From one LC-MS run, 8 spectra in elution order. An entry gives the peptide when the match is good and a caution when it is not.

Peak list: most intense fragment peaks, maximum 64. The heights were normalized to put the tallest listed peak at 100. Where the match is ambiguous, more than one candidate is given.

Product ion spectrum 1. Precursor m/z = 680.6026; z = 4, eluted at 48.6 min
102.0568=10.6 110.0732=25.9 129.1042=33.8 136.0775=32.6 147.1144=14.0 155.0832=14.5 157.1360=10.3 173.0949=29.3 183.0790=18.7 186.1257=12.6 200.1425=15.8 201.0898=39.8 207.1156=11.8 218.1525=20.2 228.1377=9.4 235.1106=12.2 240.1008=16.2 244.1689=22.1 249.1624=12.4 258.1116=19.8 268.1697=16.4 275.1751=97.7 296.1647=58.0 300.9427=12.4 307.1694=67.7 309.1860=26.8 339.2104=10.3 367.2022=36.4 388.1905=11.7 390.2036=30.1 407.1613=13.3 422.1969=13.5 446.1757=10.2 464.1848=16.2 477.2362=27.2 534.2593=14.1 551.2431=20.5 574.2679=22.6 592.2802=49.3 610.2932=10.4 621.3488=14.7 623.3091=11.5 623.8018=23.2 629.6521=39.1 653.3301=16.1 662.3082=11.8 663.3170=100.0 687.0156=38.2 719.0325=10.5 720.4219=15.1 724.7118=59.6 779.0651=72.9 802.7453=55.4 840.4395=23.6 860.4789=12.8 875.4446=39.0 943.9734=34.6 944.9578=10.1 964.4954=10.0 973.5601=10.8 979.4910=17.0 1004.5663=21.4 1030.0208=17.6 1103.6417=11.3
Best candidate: EALAYLTAHGEEVTNRPFLQAC(+57.02)TK
Certainty: 0.90
Alternatives: -
Modified residues: carbamidomethylation on C22
Mass error: +13.9 ppm
Peaks accounted for: a1 = 102.0568 | imm(H) = 110.0732 | y1-H2O = 129.1042 | imm(Y) = 136.0775 | y1 = 147.1144 | a2 = 173.0949 | b2-H2O = 183.0790 | b2 = 201.0898 | internal-AY-CO = 207.1156 | internal-AY = 235.1106 | b3-H2O = 296.1647 | b4-H2O = 367.2022 | y16^3 = 629.6521 | y17^3 = 653.3301 | y18^3 = 687.0156 | y19^3 = 724.7118 | y20^3 = 779.0651 | y21^3 = 802.7453 | y22^3 = 840.4395 | y15^2 = 875.4446 | y16^2 = 943.9734 | y8 = 964.4954 | y17^2 = 979.4910 | y18^2 = 1030.0208

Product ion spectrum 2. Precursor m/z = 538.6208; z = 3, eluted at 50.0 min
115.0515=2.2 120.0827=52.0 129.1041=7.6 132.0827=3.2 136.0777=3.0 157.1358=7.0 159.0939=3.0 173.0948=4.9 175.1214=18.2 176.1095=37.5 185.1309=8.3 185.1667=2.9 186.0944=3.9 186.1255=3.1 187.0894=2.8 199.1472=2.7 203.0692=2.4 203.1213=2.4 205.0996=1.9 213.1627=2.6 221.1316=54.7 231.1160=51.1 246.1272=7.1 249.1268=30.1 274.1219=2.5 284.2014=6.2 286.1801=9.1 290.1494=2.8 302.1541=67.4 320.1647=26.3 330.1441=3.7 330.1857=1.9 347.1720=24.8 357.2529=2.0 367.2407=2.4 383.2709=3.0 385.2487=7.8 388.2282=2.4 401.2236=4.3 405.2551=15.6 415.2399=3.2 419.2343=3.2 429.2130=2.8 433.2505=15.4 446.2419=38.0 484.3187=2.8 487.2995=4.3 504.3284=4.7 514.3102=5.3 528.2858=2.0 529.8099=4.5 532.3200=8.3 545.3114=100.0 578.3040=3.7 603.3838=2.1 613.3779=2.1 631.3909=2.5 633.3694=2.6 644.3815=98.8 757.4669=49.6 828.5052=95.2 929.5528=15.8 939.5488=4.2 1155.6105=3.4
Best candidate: SWGKPYEYLELTK
Certainty: 0.60
Alternatives: -
Peaks accounted for: imm(Y) = 136.0777 | imm(W) = 159.0939 | a2 = 246.1272 | b2 = 274.1219 | y9^2 = 578.3040 | y9 = 1155.6105

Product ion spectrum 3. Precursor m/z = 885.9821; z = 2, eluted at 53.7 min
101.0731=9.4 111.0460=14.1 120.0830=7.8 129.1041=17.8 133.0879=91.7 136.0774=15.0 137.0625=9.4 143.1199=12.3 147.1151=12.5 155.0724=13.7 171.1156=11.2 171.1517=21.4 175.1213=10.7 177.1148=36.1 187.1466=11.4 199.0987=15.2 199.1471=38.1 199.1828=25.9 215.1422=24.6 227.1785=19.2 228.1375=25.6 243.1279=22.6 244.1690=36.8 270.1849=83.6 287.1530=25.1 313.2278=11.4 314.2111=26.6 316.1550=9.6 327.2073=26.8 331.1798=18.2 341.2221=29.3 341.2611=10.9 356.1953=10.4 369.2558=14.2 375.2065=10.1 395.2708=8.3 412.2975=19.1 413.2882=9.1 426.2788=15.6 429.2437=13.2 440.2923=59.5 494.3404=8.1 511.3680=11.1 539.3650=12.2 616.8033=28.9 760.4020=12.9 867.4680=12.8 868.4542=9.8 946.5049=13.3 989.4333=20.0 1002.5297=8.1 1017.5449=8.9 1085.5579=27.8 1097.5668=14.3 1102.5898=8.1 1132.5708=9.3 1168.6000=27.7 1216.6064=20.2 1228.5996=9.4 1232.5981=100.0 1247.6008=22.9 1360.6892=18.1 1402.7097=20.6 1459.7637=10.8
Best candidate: VVAVGLPSDSM(+15.99)DLNIPK
Certainty: 0.90
Alternatives: -
Modified residues: oxidation on M11
Mass error: +14.8 ppm
Peaks accounted for: y1-H2O = 129.1041 | y1 = 147.1151 | a2 = 171.1517 | b2 = 199.1471 | internal-AVG = 228.1375 | y2 = 244.1690 | b3 = 270.1849 | internal-VAVG = 327.2073 | internal-LNI = 341.2221 | a4 = 341.2611 | b4 = 369.2558 | b5 = 426.2788 | a6 = 511.3680 | b6 = 539.3650 | y11^2 = 616.8033 | y11-CH4SO = 1168.6000 | y11 = 1232.5981 | y13 = 1402.7097

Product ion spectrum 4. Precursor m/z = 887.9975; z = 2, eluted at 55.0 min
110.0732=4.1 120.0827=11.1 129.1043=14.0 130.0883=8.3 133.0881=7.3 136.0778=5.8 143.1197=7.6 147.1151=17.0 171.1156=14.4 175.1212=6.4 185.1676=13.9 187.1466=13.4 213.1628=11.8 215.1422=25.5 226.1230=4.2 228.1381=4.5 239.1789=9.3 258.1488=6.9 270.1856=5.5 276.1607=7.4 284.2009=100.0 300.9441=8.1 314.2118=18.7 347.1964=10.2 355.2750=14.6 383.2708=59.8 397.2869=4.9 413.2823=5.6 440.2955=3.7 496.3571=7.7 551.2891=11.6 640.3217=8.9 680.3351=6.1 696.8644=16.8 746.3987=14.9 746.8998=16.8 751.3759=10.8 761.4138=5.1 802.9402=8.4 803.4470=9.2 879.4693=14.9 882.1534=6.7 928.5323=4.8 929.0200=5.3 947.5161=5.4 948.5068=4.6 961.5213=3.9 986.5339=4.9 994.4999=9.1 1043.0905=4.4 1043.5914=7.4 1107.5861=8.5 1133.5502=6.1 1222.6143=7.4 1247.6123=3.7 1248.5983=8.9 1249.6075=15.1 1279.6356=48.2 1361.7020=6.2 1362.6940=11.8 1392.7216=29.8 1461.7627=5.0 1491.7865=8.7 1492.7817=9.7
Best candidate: GLIVIGDLDKAEGFAEK
Certainty: 0.99
Alternatives: -
Modified residues: none
Mass error: +16.4 ppm
Protein match: 2-succinyl-5-enolpyruvyl-6-hydroxy-3-cyclohexene-1-carboxylate synthase (menD, A0A1D2LSD9)
Peaks accounted for: imm(F) = 120.0827 | y1-H2O = 129.1043 | y1-NH3 = 130.0883 | a2 = 143.1197 | y1 = 147.1151 | b2 = 171.1156 | internal-IV-CO = 185.1676 | internal-IV = 213.1628 | y2-H2O = 258.1488 | internal-VIG = 270.1856 | y2 = 276.1607 | b3 = 284.2009 | y3 = 347.1964 | a4 = 355.2750 | b4 = 383.2708 | b5 = 496.3571 | y5 = 551.2891 | y12^2 = 640.3217 | y6 = 680.3351 | y13^2 = 696.8644 | y14^2 = 746.3987 | y14^2 13C = 746.8998 | y7 = 751.3759 | y15^2 = 802.9402 | y15^2 13C = 803.4470 | y8 = 879.4693 | y9 = 994.4999 | y10 = 1107.5861 | y11 = 1222.6143 | y12 = 1279.6356 | y13 = 1392.7216 | y14 = 1491.7865 | y14 13C = 1492.7817

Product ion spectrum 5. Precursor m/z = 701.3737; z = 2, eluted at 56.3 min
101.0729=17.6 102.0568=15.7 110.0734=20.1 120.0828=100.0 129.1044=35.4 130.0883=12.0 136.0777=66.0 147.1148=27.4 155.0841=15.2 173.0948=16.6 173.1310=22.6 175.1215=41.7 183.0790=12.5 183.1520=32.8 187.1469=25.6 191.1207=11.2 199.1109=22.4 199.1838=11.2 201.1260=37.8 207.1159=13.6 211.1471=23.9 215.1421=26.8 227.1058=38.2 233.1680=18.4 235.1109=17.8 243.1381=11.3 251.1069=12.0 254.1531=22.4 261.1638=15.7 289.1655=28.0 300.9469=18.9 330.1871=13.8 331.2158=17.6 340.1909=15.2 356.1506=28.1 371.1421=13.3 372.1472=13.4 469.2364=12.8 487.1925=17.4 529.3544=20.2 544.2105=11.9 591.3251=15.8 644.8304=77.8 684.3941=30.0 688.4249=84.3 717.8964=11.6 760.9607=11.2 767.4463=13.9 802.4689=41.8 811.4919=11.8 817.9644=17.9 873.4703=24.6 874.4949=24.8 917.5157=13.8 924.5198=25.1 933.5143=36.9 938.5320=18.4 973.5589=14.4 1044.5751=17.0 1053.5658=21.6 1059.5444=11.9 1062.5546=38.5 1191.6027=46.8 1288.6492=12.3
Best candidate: LPEEMNPFLGVR
Certainty: 0.99
Alternatives: -
Modified residues: none
Mass error: +14.7 ppm
Peaks accounted for: imm(E) = 102.0568 | imm(F) = 120.0828 | y1 = 175.1215 | a2 = 183.1520 | b2 = 211.1471 | y3 = 331.2158 | b3 = 340.1909 | internal-PEE = 356.1506 | b4 = 469.2364 | internal-PEEM = 487.1925 | y11^2 = 644.8304 | y6 = 688.4249 | y7 = 802.4689 | y8 = 933.5143 | y9 = 1062.5546 | y10 = 1191.6027 | y11 = 1288.6492

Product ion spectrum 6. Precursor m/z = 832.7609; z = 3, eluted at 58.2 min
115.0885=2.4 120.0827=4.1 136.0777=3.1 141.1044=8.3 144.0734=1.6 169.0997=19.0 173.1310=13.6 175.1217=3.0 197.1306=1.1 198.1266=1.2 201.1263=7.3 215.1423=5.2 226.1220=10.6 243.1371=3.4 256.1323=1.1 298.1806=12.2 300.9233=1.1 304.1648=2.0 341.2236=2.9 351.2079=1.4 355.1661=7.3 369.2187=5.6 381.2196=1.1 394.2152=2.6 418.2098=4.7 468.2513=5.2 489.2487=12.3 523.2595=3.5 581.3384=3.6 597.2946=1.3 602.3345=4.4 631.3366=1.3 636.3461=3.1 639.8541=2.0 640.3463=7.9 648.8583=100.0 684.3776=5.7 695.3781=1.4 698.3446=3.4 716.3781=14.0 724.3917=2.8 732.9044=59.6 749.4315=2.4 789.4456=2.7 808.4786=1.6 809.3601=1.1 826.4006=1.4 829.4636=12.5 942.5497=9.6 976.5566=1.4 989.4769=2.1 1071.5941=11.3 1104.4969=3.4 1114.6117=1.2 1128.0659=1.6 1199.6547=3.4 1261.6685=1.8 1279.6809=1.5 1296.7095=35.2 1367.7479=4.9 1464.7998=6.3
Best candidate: ELINSLHPDLFIDYQTTDFSK
Certainty: 0.90
Alternatives: -
Modified residues: none
Mass error: +15.6 ppm
Peaks accounted for: imm(F) = 120.0827 | imm(Y) = 136.0777 | a2 = 215.1423 | b2 = 243.1371 | y3 = 381.2196 | y5 = 597.2946 | b11-H2O^2 = 631.3366 | b11^2 = 640.3463 | y6 = 698.3446 | y7 = 826.4006 | y8 = 989.4769 | y9 = 1104.4969 | b10-H2O = 1114.6117 | b11-H2O = 1261.6685 | b11 = 1279.6809

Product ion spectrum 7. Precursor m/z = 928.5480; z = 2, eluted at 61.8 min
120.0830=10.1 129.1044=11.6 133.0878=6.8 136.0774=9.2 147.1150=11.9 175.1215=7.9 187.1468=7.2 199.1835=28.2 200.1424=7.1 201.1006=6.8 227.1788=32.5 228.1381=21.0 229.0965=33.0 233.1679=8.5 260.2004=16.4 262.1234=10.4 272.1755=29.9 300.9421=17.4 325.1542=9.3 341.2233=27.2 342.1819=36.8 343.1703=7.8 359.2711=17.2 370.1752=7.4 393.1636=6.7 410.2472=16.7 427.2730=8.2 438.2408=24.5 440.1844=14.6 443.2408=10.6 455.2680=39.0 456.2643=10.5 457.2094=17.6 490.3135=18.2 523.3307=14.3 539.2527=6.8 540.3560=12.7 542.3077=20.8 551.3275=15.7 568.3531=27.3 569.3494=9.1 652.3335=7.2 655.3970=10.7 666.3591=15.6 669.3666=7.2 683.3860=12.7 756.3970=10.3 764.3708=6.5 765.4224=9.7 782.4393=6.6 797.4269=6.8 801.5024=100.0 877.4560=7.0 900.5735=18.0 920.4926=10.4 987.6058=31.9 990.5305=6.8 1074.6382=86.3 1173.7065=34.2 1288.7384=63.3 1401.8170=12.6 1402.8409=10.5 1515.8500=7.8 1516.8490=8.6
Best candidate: LLNNLDVSSVPTLMVIK
Certainty: 0.99
Alternatives: -
Modified residues: none
Mass error: +17.5 ppm
Peaks accounted for: y1-H2O = 129.1044 | y1 = 147.1150 | a2 = 199.1835 | internal-LN-CO = 200.1424 | internal-NN-CO = 201.1006 | b2 = 227.1788 | internal-LN = 228.1381 | internal-NN = 229.0965 | y2 = 260.2004 | b3 = 341.2233 | internal-LNN = 342.1819 | y3 = 359.2711 | a4 = 427.2730 | b4-NH3 = 438.2408 | internal-PTLM = 443.2408 | b4 = 455.2680 | internal-NNLD = 457.2094 | y4 = 490.3135 | a5 = 540.3560 | internal-PTLMV = 542.3077 | b5-NH3 = 551.3275 | b5 = 568.3531 | internal-PTLMVI = 655.3970 | b6-NH3 = 666.3591 | b6 = 683.3860 | b7-NH3 = 765.4224 | y7 = 801.5024 | y8 = 900.5735 | y9 = 987.6058 | y10 = 1074.6382 | y11 = 1173.7065 | y12 = 1288.7384 | y13 = 1401.8170

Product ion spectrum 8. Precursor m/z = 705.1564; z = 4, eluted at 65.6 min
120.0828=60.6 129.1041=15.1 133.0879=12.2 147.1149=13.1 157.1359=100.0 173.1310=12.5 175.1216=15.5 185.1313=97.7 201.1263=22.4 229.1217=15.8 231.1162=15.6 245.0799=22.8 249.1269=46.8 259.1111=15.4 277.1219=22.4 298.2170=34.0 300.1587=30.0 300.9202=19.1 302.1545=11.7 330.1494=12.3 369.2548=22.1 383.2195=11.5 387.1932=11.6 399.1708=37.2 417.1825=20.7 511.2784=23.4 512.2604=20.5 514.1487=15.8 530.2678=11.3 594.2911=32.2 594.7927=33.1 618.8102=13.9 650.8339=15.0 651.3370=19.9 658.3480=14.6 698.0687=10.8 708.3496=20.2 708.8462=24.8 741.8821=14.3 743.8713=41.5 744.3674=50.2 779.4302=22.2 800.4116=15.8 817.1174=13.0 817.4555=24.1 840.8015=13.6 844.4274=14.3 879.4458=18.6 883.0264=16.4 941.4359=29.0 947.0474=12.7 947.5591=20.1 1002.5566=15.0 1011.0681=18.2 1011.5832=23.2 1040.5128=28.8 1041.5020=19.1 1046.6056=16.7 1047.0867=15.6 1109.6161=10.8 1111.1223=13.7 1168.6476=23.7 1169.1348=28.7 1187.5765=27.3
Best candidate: ALIALDEAQQAELLKEIIEHELTVK
Certainty: 0.90
Alternatives: -
Modified residues: none
Mass error: +15.2 ppm
Protein match: DNA-binding protein Spo0J-like (noc, A0A1D2JYU8)
Peaks accounted for: y1-H2O = 129.1041 | y1 = 147.1149 | a2 = 157.1359 | b2 = 185.1313 | b3 = 298.2170 | internal-ALD = 300.1587 | b4 = 369.2548 | y18^3 = 698.0687 | y20^3 = 779.4302 | y21^3 = 817.1174 | y21^3 13C = 817.4555 | y22^3 = 840.8015 | y15^2 = 883.0264 | y16^2 = 947.0474 | y18^2 = 1046.6056 | y19^2 = 1111.1223 | y20^2 = 1168.6476

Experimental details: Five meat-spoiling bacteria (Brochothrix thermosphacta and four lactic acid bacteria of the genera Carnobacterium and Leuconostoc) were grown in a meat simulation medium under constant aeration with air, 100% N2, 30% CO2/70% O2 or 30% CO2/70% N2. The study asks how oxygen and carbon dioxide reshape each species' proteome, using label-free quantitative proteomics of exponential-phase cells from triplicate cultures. Experimental condition: material: bacterial cells; medium: meat simulation medium; time: exponential growth phase. Protease for the digest: trypsin. Spectra from Q Exactive HF-X, fragmentation method HCD.